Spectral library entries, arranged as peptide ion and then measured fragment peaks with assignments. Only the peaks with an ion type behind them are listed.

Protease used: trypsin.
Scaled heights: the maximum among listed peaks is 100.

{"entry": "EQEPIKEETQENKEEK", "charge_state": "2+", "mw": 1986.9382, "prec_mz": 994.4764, "peaks": [[240.098, 16, "b2-H2O"], [241.081, 3, "b2-NH3"], [242.189, 2, "int IK"], [258.108, 9, "b2"], [258.146, 2, "y2-H2O"], [276.155, 7, "y2"], [339.238, 8, "int PIK"], [369.140, 11, "b3-H2O"], [387.146, 4, "b3"], [387.189, 10, "y3-H2O"], [405.198, 11, "y3"], [466.195, 2, "b4-H2O"], [533.295, 3, "y4"], [579.288, 2, "b5-H2O"], [647.337, 12, "y5"], [696.330, 3, "y11++"], [776.381, 8, "y6"], [783.871, 2, "b13-NH3++"], [792.898, 3, "y13-NH3++"], [801.403, 55, "y13++"], [826.431, 3, "a7"], [836.411, 3, "b7-H2O"], [847.900, 11, "b14-H2O++"], [854.419, 4, "b7"], [856.907, 12, "b14++"], [865.928, 4, "y14++"], [866.428, 7, "y14++ M+1"], [904.429, 3, "y7"], [912.426, 3, "b15-H2O++"], [921.428, 23, "b15++"], [929.958, 3, "y15++"], [955.473, 3, "a8"], [983.465, 4, "b8"], [985.473, 100, "parent-H2O++"], [1005.484, 9, "y8"], [1134.531, 14, "y9"], [1245.552, 5, "y10-H2O"], [1263.573, 24, "y10"], [1374.648, 3, "y11-NH3"], [1391.675, 13, "y11"], [1455.685, 8, "b12"], [1583.767, 9, "b13"], [1601.807, 22, "y13"], [1712.804, 3, "b14"]]}
Est. probability: 99%